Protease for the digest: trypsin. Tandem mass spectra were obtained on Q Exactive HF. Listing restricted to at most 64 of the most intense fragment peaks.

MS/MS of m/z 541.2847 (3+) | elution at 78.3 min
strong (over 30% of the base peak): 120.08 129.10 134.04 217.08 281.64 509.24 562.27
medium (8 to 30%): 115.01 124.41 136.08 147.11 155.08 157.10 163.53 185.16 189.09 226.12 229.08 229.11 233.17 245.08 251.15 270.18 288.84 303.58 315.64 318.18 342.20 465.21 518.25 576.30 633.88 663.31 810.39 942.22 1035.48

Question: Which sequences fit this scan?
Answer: GVLFGLPGAFTPGC[Propionamide]SK
Confidence: 0.99

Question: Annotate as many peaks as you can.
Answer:
  120.08 imm(F)
  129.10 a2+
  147.11 y1+
  155.08 int(PG)
  157.10 b2+
  226.12 int(PGA)
  270.18 b3+
  281.64 y5++
  318.18 int(LFG)
  465.21 y4+
  509.24 y10-H2O++
  518.25 y10++
  562.27 y5+
  663.31 y6+
  810.39 y7+

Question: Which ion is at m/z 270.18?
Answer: The ion at m/z 270.18 is b3+, corresponding to the first 3 residues (GVL), charge 1+.

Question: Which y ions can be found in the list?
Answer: y1, y4, y5, y6, y7 and y10.